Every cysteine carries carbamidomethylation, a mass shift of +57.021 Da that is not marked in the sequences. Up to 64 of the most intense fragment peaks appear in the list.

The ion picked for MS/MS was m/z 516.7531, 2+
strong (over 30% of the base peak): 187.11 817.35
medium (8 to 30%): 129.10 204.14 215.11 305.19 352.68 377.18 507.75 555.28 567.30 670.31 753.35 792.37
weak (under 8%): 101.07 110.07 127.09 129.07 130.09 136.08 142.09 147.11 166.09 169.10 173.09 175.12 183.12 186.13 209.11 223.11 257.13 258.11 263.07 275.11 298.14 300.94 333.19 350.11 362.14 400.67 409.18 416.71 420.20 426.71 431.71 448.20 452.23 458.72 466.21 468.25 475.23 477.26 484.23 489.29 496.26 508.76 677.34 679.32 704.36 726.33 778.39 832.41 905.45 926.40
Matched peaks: 175.12 [y1]; 333.19 [y3]; 496.26 [y4]; 567.30 [y5]; 704.36 [y6]; 352.68 [y6++]; 832.41 [y8]; 416.71 [y8++]; 452.23 [y9++]; 258.11 [b3]; 466.21 [b5]; 448.20 [b5-H2O]; 173.09 [a2]; 507.75 [p-H2O++]; 110.07 [immonium H]; 136.08 [immonium Y]
Sequence: EAGAHAYASR 99%
PTMs: none | Chemical formula: C43H65N15O15 | Calculated mass: 1031.4785 Da | Observed mass: 1031.492 Da | Termini: one end was not made by the enzyme

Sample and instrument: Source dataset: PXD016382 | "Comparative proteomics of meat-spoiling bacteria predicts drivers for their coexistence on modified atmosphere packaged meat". Experimental condition: material: bacterial cells; medium: meat simulation medium; time: exponential growth phase. Peptides were produced with trypsin as the protease. Instrument used: Q Exactive HF-X. Fragmentation used: HCD.